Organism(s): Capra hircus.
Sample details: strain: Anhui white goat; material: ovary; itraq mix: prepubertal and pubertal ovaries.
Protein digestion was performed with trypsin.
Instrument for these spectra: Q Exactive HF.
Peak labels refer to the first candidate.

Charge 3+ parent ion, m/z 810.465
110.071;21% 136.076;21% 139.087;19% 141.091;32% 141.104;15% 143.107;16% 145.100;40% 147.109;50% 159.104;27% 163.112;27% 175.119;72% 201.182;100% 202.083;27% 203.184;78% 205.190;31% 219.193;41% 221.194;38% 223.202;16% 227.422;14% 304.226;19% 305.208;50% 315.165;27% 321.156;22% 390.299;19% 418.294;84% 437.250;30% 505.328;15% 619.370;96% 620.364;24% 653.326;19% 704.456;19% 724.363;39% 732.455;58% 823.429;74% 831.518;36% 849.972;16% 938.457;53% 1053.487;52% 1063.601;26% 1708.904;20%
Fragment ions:
m/z 136.076: immonium Y
m/z 175.119: y1
m/z 202.083: internal SN
m/z 315.165: internal SNI
m/z 321.156: y2-NH3
m/z 390.299: a1
m/z 418.294: b1
m/z 437.250: y3
m/z 505.328: b2
m/z 619.370: b3
m/z 653.326: y5
m/z 704.456: a4
m/z 724.363: y6
m/z 732.455: b4
m/z 823.429: y7
m/z 831.518: b5
m/z 938.457: y8
m/z 1053.487: y9
Match: [iTRAQ8plex]-ISNIVIK[iTRAQ8plex]DDVASEVYR
P(correct): 0.99
Mods: an iTRAQ 8-plex tag on the N-terminus and an iTRAQ 8-plex tag on K7
Molecular formula: C94[13C]14H181N27[15N]2O33
Theoretical neutral mass: 2428.3787 Da
Explained intensity: 52%
Bonds covered: 12 of 15
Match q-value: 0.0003
Observed mass: 2428.373 Da
Stretches of unproven order: I6-K7, S12-E13, V14-Y15